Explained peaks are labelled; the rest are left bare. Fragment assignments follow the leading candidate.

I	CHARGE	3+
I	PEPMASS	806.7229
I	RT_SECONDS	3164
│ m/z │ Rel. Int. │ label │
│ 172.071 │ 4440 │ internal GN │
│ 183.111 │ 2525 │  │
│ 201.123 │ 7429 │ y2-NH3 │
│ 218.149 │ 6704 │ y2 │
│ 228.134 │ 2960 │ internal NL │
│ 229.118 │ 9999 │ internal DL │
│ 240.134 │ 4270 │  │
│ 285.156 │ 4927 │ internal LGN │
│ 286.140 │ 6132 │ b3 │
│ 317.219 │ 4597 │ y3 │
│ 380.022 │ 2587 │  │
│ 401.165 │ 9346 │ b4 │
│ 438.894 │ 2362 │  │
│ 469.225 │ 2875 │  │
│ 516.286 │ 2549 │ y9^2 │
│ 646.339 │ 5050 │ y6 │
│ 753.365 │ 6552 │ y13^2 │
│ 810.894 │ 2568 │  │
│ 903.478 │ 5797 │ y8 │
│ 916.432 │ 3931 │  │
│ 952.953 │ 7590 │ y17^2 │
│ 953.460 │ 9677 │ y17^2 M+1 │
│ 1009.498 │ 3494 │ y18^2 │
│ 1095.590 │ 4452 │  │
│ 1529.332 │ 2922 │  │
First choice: GDLDLGNLDSEEEKKEAEEVAK [good]
PTMs: none; Formula: C100H164N26O43; Calculated mass: 2417.1446 Da; Mass error: +1.0 ppm; Intensity explained: 77%; Cleavages seen: 9 of 21

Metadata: Protein cleavage by trypsin. Fragment spectra were generated by HCD and measured on Q Exactive.